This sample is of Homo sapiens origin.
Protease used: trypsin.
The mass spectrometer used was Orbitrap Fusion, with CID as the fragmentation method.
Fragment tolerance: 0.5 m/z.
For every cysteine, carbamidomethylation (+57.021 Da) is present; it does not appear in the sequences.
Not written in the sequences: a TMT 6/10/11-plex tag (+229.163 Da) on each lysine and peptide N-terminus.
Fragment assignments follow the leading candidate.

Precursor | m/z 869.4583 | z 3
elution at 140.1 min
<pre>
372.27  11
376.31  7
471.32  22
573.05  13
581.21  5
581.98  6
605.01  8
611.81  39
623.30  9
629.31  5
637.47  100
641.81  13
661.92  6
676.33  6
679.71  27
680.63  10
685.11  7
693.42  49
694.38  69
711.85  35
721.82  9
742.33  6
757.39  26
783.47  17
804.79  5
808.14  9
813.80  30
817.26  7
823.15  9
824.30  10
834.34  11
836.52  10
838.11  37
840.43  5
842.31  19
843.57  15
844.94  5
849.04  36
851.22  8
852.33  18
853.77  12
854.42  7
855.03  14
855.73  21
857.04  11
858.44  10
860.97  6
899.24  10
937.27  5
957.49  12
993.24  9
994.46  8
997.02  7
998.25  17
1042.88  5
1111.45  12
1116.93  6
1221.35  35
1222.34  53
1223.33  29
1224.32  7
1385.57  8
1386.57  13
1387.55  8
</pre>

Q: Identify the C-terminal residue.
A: Lysine, i.e. K.

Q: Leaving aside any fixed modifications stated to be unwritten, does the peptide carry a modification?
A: Yes: oxidation on M8.

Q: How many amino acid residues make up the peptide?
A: Peptide length = 19 residues.

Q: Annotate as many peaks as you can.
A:
y3	637.47
y4	694.38
b10++	693.42
y9++	611.81
y9	1221.35
b8++	573.05
b10	1385.57
y1	376.31
y4-H2O	676.33
b17++	1042.88

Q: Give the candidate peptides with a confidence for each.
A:
1) LNHNAAFM[Oxidation]QIPMGLEGNFK | 98%

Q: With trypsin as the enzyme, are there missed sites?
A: None were missed.

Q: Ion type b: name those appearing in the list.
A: b8, b10 and b17.

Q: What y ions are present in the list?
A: y1, y3, y4 and y9.